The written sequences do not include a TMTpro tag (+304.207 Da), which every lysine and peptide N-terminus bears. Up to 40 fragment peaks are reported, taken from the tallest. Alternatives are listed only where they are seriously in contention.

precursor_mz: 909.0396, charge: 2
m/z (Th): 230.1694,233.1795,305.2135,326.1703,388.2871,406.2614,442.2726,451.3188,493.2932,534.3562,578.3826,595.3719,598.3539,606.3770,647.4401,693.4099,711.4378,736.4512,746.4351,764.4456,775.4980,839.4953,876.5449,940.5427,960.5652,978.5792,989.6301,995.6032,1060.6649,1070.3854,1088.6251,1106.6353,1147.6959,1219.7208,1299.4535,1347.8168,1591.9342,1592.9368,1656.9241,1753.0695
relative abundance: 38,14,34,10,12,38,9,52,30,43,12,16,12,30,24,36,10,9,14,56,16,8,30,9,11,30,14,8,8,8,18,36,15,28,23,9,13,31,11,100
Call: TSLSALTQLM[Oxidation]K (99%)
Modified residues: oxidation on M10
Chemical formula: C67[13C]14H143N15[15N]4O24S
Precursor error: +1.2 ppm
Matched intensity: 68%
Bond coverage: 10 of 10
From protein: Syntaxin-binding protein 3 (Stxbp3, Q60770)
Species: Mus musculus
Neutral mass: 1816.065 Da
Order not shown by the fragments: none
Peak identities: 451.3188: y1, 598.3539: y2, 711.4378: y3, 839.4953: y4, 940.5427: y5, 406.2614: b1, 493.2932: b2, 606.3770: b3, 693.4099: b4, 764.4456: b5, 978.5792: b7, 1106.6353: b8, 1219.7208: b9, 534.3562: y2-CH4SO, 647.4401: y3-CH4SO, 775.4980: y4-CH4SO, 876.5449: y5-CH4SO, 989.6301: y6-CH4SO, 1060.6649: y7-CH4SO, 1147.6959: y8-CH4SO, 1347.8168: y10-CH4SO, 746.4351: b5-H2O, 960.5652: b7-H2O, 1088.6251: b8-H2O, 578.3826: a3, 736.4512: a5, 305.2135: intact tag

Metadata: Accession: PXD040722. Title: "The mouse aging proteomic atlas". Sample organism: Mus musculus. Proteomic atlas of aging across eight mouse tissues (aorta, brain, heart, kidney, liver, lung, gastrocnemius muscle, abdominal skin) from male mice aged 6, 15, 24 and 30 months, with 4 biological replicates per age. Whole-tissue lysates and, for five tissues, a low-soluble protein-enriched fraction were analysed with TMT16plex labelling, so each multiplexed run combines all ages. Conditions of this sample: strain: C57BL/6J; genotype: wild type; mixed in run: ages 6, 15, 24 and 30 months. Digestion: trypsin. Acquired on Orbitrap Fusion Lumos.